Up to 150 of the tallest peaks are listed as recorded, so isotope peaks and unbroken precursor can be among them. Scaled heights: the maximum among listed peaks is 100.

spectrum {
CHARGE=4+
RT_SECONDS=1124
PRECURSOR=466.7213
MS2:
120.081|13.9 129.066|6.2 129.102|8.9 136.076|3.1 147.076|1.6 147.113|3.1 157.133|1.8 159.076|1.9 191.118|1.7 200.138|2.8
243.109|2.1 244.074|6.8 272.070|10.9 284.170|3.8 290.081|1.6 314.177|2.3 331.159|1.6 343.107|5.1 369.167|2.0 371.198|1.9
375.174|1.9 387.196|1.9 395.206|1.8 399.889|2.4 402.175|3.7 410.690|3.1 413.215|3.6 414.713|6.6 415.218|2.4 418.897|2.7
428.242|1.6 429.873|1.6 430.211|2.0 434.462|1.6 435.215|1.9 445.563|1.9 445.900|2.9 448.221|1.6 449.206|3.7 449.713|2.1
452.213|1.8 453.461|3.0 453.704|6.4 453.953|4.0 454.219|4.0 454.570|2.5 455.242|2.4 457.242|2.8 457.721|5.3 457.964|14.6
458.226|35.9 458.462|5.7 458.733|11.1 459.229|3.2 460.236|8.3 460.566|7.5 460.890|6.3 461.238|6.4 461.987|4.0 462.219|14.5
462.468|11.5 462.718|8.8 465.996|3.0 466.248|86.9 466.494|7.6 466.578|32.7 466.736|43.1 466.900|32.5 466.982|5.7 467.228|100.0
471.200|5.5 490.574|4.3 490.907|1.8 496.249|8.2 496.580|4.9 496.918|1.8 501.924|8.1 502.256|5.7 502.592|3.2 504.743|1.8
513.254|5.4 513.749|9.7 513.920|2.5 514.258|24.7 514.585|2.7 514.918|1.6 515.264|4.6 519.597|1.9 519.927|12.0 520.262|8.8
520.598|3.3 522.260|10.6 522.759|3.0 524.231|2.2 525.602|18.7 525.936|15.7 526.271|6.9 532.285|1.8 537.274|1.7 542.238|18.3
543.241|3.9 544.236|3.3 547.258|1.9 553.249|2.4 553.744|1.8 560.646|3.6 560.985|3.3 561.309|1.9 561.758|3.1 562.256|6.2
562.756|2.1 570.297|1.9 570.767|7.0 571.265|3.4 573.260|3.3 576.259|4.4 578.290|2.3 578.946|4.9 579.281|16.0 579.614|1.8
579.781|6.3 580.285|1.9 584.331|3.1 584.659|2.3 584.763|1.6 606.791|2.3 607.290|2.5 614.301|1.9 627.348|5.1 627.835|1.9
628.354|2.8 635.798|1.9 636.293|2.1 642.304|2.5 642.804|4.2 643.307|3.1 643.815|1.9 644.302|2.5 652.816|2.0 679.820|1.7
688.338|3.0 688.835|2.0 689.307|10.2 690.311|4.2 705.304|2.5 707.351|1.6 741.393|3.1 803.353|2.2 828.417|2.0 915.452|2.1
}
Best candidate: EC[Carbamidomethyl]AKAFNQSSNLTEHK
Estimated confidence: near certain
Elemental formula: C77H122N24O28S | Calculated monoisotopic mass: 1862.8581 Da | Mass error: -1.1 ppm | Share of listed intensity explained: 39% | Cleavages seen: 15 of 15 | Neutral mass: 1862.856 Da
Peak assignments: y_8²⁺ at 458.226, y_4 at 514.258, y_14³⁺ at 525.602, b_5-H2O at 542.238, y_10²⁺ at 579.281, y_14³⁺ 13C at 525.936, p-H2O⁴⁺ at 462.219, imm(F) at 120.081, p-NH3⁴⁺ at 462.468, b_2-H2O at 272.070, y_9²⁺ at 522.260, b_6-H2O at 689.307, y_9-NH3²⁺ at 513.749, y_1-H2O at 129.102, p-NH3⁴⁺ 13C at 462.718, y_4-H2O at 496.249, y_13³⁺ at 501.924, y_10-NH3²⁺ at 570.767, y_14³⁺ 13C2 at 526.271, y_7²⁺ at 414.713, y_10²⁺ 13C at 579.781, y_13³⁺ 13C at 502.256, b_4-H2O at 471.200, y_9-H2O²⁺ at 513.254, b_3-H2O at 343.107, y_5 at 627.348, y_15³⁺ at 578.946, y_4 13C at 515.264, b_6-H2O 13C at 690.311, b_5-H2O 13C at 543.241, y_2 at 284.170, b_7-H2O²⁺ at 402.175, y_3 at 413.215, y_10-NH3²⁺ 13C at 571.265, b_15³⁺ at 573.260, y_13³⁺ 13C2 at 502.592, y_6 at 741.393, y_1 at 147.113, y_12²⁺ at 688.338, y_9²⁺ 13C at 522.759, y_5 13C at 628.354, internal AK at 200.138, y_11-NH3²⁺ at 644.302, y_7²⁺ 13C at 415.218, y_5²⁺ at 314.177, b_7-H2O at 803.353, internal NQ at 243.109, y_8 at 915.452, y_11²⁺ at 652.816, y_7 at 828.417, y_12²⁺ 13C at 688.835, y_10²⁺ 13C2 at 580.285, y_6²⁺ at 371.198, y_3-H2O at 395.206, y_12-NH3²⁺ at 679.820, b_2 at 290.081, y_15⁴⁺ at 434.462

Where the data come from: Sample details: run type: standard. Acquired with HCD fragmentation. These are synthetic peptides, not a digest.